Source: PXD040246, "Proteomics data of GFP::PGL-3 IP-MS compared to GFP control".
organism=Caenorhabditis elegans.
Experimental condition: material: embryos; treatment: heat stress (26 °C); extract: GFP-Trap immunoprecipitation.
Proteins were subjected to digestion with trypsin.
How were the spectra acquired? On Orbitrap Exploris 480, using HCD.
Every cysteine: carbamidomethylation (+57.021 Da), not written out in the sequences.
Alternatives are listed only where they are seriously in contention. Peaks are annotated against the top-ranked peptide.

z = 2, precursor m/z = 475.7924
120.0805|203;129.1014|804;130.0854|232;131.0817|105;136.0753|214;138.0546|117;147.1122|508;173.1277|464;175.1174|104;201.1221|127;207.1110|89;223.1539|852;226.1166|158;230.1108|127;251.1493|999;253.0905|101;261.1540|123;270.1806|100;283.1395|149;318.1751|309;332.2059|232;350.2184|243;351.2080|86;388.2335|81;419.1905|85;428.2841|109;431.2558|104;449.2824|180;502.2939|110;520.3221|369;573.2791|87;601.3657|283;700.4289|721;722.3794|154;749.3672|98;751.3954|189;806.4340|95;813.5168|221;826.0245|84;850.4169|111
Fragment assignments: b2 (251.1493); a2 (223.1539); y1-18 (129.1014); y7 (700.4289); y1 (147.1122); b5 (520.3221); y3 (318.1751); y6 (601.3657); b3 (350.2184); b3-18 (332.2059); y1-17 (130.0854); y8 (813.5168); b4 (449.2824); y2 (261.1540); y5 (502.2939); y4 (431.2558); int(VVA) (270.1806)
Assignment: HLVVAIGNK
Confidence: very high
Competing matches: -
Modified residues: none; Bond coverage: 8 of 8; From protein: CWF19-like protein 1 homolog (cwf-19L1, O16216); Position in protein: 334-342; Order not fixed by the main ion series: none